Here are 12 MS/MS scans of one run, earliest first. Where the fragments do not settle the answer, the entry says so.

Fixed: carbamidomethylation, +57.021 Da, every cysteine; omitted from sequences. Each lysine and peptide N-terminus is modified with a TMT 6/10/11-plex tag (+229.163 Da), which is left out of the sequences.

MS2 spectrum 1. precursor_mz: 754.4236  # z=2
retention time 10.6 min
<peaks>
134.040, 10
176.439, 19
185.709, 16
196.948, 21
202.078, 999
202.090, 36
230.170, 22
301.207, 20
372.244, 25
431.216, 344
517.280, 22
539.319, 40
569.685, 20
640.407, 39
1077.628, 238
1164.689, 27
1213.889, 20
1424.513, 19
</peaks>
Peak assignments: none
Candidates, best first: no reliable match

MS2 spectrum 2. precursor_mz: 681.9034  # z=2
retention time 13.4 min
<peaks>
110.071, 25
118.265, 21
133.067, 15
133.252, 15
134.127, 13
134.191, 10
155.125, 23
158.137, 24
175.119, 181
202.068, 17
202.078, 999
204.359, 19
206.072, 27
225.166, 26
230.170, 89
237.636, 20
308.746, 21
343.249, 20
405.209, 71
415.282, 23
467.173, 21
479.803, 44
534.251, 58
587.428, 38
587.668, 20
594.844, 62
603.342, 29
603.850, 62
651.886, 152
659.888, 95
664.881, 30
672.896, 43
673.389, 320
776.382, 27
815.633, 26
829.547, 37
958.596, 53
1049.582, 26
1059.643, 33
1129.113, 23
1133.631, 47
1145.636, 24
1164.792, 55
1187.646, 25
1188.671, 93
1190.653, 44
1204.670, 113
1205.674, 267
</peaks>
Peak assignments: 175.12 [y1], 230.17 [whole tag], 405.21 [y3], 479.80 [b4^2], 534.25 [y4], 587.43 [b1], 594.84 [b6^2], 672.90 [p-H2O^2], 673.39 [p-NH3^2], 776.38 [y6], 829.55 [b3], 958.60 [b4], 1059.64 [b5]
Candidates, best first:
  KIEETER: 50%

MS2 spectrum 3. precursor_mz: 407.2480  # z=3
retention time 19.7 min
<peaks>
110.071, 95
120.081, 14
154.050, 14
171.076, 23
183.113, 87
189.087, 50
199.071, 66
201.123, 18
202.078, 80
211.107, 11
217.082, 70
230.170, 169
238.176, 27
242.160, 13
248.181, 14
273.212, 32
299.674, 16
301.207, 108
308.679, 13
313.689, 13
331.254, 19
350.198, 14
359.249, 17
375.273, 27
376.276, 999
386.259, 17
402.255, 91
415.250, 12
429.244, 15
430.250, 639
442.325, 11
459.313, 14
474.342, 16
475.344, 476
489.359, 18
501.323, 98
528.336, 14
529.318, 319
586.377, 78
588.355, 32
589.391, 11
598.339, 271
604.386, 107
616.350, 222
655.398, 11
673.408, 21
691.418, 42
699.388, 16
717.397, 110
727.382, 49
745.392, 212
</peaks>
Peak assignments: 189.09 [internal SE-CO], 199.07 [internal SE-H2O], 217.08 [internal SE], 230.17 [whole tag], 238.18 [y2^2], 273.21 [a1], 301.21 [b1], 359.25 [y1-NH3], 376.28 [y1], 402.26 [a2], 430.25 [b2], 475.34 [y2], 501.32 [a3], 529.32 [b3], 586.38 [y3-H2O], 588.36 [a4], 598.34 [b4-H2O], 604.39 [y3], 616.35 [b4], 673.41 [y4-H2O], 691.42 [y4], 717.40 [a5], 727.38 [b5-H2O], 745.39 [b5]
Candidates, best first:
  AEVSEVK: 90%
Elemental formula: C48[13C]8H96N10[15N]2O17
Matched intensity: 87%
Cleavages seen: 6 of 6
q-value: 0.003
Order not fixed by the main ion series: none

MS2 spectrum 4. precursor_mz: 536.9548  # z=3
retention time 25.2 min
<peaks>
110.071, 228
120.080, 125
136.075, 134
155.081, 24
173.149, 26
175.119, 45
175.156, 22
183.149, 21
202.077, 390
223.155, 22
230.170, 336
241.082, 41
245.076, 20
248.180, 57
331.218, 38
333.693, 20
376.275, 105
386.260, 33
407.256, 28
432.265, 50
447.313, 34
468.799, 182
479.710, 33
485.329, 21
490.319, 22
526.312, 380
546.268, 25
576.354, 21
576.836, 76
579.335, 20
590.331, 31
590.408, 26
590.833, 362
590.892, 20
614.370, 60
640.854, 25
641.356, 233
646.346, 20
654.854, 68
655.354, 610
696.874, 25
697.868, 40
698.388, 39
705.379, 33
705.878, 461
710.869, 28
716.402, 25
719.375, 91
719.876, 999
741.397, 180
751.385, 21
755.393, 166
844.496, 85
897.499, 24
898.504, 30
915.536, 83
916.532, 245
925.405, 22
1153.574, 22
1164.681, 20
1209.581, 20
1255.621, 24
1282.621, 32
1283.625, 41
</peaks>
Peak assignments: none
Candidates, best first: unknown

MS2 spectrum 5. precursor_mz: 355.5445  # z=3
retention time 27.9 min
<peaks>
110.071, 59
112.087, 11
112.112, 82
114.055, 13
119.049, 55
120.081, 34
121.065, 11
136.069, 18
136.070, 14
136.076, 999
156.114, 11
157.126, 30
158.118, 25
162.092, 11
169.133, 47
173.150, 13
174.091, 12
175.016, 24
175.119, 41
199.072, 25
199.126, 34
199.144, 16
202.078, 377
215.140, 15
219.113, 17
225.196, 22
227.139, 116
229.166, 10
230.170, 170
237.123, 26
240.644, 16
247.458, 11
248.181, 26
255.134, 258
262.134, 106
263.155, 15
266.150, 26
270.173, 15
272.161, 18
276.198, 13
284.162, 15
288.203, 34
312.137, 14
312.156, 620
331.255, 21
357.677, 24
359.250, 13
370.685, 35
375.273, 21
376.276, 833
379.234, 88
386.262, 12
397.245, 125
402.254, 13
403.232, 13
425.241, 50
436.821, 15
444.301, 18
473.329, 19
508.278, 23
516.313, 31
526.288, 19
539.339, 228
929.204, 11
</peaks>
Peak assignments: none
Candidates, best first: no confident match

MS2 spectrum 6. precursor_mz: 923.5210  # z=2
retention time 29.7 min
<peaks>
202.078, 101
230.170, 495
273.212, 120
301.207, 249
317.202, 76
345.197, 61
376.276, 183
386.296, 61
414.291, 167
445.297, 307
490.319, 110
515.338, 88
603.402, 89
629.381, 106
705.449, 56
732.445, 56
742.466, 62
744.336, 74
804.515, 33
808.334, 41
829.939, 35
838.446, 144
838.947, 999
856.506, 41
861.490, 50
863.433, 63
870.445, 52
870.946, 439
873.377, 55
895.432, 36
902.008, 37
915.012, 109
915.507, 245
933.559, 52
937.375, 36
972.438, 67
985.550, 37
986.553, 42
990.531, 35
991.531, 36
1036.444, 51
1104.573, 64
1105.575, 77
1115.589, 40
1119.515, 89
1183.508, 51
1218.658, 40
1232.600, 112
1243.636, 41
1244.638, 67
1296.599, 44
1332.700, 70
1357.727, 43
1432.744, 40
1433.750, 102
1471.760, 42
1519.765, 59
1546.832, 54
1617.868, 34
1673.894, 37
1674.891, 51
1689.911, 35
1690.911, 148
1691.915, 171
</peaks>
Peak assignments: none
Candidates, best first: not identified

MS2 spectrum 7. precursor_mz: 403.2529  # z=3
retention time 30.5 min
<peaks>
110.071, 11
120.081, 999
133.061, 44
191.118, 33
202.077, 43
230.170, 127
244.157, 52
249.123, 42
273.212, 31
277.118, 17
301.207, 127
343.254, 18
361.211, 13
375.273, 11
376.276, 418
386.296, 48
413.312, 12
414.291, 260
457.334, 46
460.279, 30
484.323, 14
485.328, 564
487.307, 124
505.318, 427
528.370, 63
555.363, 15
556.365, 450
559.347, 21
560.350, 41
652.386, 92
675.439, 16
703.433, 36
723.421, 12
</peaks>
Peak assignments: 120.08 [immonium F], 230.17 [whole tag], 244.16 [y2-H2O^2], 249.12 [internal FE-CO], 273.21 [a1], 277.12 [internal FE], 301.21 [b1], 376.28 [y1], 386.30 [a2], 414.29 [b2], 457.33 [a3], 485.33 [b3], 487.31 [y2-H2O], 505.32 [y2], 528.37 [a4], 556.37 [b4], 652.39 [y3], 675.44 [a5], 703.43 [b5], 723.42 [y4]
Candidates, best first:
  AIAAFEK: 95%
Elemental formula: C51[13C]8H96N10[15N]2O14
Matched intensity: 93%
Cleavages seen: 6 of 6
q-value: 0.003
Order not fixed by the main ion series: none

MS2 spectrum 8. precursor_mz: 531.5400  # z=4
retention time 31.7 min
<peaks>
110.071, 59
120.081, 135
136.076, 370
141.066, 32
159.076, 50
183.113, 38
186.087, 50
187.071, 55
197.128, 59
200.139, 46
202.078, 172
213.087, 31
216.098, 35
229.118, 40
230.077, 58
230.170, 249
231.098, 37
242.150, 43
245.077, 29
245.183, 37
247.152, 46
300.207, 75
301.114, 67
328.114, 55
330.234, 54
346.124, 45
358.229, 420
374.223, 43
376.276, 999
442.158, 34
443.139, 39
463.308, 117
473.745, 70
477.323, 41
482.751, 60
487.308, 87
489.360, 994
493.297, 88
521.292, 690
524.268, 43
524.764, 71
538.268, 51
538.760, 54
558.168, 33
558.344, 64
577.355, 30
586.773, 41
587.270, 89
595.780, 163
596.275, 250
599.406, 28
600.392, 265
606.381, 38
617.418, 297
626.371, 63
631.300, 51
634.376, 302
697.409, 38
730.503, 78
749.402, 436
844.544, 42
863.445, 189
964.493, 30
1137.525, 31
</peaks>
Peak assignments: 136.08 [immonium Y], 159.08 [internal DA-CO], 186.09 [internal AN], 187.07 [internal DA], 213.09 [internal TE-H2O], 216.10 [internal NT], 229.12 [internal LD], 230.08 [internal DN], 230.17 [whole tag], 231.10 [internal TE], 242.15 [internal LQ], 245.08 [internal ED], 245.18 [y2^2], 301.11 [internal DAN], 328.11 [internal TED-H2O], 330.23 [a1], 346.12 [internal TED], 358.23 [b1], 376.28 [y1], 489.36 [y2], 493.30 [a2], 521.29 [b2], 599.41 [y3-H2O], 600.39 [y3-NH3], 606.38 [a3], 617.42 [y3], 634.38 [b3], 730.50 [y4], 749.40 [b4], 844.54 [y5], 863.45 [b5], 964.49 [b6]
Candidates, best first:
  QYLDNTEDANLQLK: 99%
Elemental formula: C87[13C]8H153N21[15N]2O31
Matched intensity: 74%
Cleavages seen: 11 of 13
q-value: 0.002
From protein: TonB-dependent receptor (EU348_13120, A0A411DNY0)
Order not fixed by the main ion series: E7-A9

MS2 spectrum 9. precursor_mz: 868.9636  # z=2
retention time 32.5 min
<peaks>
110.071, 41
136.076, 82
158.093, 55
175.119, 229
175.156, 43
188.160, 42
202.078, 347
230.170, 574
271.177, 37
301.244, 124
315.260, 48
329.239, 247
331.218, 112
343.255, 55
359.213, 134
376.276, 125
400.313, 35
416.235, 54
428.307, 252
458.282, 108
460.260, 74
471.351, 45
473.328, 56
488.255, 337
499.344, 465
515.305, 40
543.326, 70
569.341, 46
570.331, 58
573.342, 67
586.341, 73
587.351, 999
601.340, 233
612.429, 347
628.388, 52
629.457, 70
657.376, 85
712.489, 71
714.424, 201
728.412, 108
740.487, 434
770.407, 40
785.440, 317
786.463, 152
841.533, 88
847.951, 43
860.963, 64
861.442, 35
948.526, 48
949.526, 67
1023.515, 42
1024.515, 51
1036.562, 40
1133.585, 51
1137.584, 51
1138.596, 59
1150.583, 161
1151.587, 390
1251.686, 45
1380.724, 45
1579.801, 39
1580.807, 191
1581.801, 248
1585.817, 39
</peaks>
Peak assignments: 136.08 [immonium Y], 158.09 [y1-NH3], 175.12 [y1], 230.17 [whole tag], 271.18 [y2-NH3], 331.22 [a1], 359.21 [b1], 460.26 [a2], 488.26 [b2], 569.34 [y5-H2O], 570.33 [y5-NH3], 573.34 [a3], 587.35 [y5], 601.34 [b3], 714.42 [b4], 948.53 [b6], 1023.52 [y9], 1024.52 [y9 13C], 1150.58 [b8]
Candidates, best first:
  EEILAYSDPTTLR: 75%

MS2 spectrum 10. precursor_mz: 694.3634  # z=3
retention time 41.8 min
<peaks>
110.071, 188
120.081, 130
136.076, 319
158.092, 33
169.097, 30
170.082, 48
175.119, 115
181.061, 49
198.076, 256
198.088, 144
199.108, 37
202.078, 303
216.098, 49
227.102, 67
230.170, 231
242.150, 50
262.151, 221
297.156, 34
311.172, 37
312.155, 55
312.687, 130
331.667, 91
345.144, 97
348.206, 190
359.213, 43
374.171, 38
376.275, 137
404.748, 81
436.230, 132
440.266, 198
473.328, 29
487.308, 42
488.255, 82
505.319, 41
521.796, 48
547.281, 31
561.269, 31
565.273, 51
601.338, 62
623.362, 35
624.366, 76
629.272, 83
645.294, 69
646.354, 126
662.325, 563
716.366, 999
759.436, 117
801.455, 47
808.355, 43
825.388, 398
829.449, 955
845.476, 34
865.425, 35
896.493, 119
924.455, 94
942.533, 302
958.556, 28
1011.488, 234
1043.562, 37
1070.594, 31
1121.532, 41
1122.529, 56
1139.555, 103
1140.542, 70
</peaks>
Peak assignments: 120.08 [immonium F], 136.08 [immonium Y], 158.09 [y1-NH3], 175.12 [y1], 198.09 [internal QS-H2O], 199.11 [internal PE-CO], 216.10 [internal QS], 227.10 [internal PE], 230.17 [whole tag], 242.15 [internal IQ], 331.67 [y5^2], 359.21 [b1], 374.17 [internal PEF], 436.23 [y3], 488.26 [b2], 561.27 [y9-H2O^2], 565.27 [y4], 601.34 [b3], 645.29 [y5-NH3], 662.33 [y5], 716.37 [b4], 801.46 [a5], 808.36 [y6-NH3], 825.39 [y6], 829.45 [b5], 924.46 [y7], 942.53 [b6], 1011.49 [y8], 1070.59 [b7], 1121.53 [y9-H2O], 1122.53 [y9-NH3], 1139.56 [y9]
Candidates, best first:
  EELDLIQSVYPEFNR: 99%
Elemental formula: C91[13C]4H146N21[15N]O30
Matched intensity: 65%
Cleavages seen: 13 of 14
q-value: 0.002
From protein: Peptide chain release factor 3 (prfC, A0A411DLG4)
Order not fixed by the main ion series: F13-N14

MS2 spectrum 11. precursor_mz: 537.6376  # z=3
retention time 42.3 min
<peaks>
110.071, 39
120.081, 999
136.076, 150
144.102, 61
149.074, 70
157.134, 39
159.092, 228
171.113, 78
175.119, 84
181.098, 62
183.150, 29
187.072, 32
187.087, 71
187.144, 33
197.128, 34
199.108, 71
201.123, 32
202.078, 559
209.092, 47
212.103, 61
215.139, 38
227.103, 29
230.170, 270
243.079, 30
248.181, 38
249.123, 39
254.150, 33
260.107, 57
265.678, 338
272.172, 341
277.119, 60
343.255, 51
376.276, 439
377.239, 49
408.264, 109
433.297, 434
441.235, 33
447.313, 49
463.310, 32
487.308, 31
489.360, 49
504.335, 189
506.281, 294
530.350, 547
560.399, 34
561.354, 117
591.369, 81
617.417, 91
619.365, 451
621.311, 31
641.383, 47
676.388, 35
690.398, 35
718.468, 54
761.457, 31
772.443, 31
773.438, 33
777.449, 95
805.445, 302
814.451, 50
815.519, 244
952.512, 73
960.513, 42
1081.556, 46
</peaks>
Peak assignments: 120.08 [immonium F], 159.09 [immonium W], 199.11 [internal EP-CO], 209.09 [internal EP-H2O], 227.10 [internal EP], 230.17 [whole tag], 249.12 [internal FE-CO], 265.68 [y3^2], 277.12 [internal FE], 376.28 [y1], 377.24 [b1], 433.30 [y2], 506.28 [b2], 530.35 [y3], 591.37 [a3], 619.37 [b3], 641.38 [y4-H2O], 777.45 [a4], 805.45 [b4], 952.51 [b5], 1081.56 [b6]
Candidates, best first:
  FELWFEPGK: 98%
Elemental formula: C74[13C]8H117N13[15N]2O18
Matched intensity: 60%
Cleavages seen: 8 of 8
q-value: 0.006
Order not fixed by the main ion series: none

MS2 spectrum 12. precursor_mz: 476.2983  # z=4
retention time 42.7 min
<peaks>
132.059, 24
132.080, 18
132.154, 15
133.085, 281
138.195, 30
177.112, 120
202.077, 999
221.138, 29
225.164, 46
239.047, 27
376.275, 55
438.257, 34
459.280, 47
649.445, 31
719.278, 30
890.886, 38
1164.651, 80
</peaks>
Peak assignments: none
Candidates, best first: unassigned

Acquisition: Origin (species): Chryseobacterium sp. P567. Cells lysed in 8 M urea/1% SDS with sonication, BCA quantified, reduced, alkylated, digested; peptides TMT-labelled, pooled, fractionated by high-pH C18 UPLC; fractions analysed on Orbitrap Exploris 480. Conditions of this sample: strain: WX1; material: cells; time: 24 h; medium: doxycycline degradation medium. Digestion of the proteins employed trypsin. Spectra were acquired by HCD fragmentation; the instrument was Orbitrap Exploris 480.